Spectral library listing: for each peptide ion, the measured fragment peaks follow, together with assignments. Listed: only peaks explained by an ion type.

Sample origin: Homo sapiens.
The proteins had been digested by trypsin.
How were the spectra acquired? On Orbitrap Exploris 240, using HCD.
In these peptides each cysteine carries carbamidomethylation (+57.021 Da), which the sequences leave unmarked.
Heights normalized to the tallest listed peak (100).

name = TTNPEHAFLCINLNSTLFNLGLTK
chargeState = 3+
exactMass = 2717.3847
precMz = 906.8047
203.103: 17 = b2
248.160: 23 = y2
387.204: 17 = int LCI
418.265: 27 = y4
476.249: 27 = int TLFN
492.229: 29 = int AFLC
531.353: 18 = y5
751.337: 29 = b7
792.459: 63 = y7
888.505: 100 = y8-NH3
898.400: 45 = b8
1006.594: 34 = y9
1011.487: 64 = b9
1093.615: 44 = y10
1171.518: 49 = b10
1190.649: 23 = y11-NH3
1207.675: 64 = y11
1320.740: 18 = y12
1398.652: 24 = b12
1399.656: 28 = b12 13C
Match confidence: 0.99